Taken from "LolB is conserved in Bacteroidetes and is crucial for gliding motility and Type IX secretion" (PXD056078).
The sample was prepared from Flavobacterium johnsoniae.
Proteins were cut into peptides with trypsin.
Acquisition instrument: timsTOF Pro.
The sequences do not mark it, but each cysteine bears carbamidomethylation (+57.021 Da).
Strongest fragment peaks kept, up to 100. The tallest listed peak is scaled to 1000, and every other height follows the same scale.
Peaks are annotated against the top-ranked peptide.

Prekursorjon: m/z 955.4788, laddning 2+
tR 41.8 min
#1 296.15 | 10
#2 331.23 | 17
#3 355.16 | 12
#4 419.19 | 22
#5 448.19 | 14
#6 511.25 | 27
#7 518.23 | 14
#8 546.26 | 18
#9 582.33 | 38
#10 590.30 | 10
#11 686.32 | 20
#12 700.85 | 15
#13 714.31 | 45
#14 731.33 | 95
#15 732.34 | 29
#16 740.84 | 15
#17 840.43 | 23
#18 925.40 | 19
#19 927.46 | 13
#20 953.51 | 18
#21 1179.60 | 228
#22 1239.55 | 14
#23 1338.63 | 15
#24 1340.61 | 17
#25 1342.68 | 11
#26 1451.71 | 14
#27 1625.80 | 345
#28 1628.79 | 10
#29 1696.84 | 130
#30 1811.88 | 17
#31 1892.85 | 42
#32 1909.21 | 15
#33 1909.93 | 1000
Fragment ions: 331.23 [y3], 840.43 [y7], 953.51 [y8], 1179.60 [y10], 590.30 [y10(2+)], 1342.68 [y11], 1625.80 [y14], 1696.84 [y15], 511.25 [b5], 731.33 [b7], 714.31 [b7-NH3], 1909.93 [p], 686.32 [int PEICVS]
Possible sequences:
1. VNAPEGYPEICVSYLAK (0.99)
PTMs: only the fixed ones
Molecular formula: C86H132N20O27S
Calculated mass: 1908.9292 Da
Mass error: +7.3 ppm
Intensity explained: 84%
Measured neutral mass: 1908.943 Da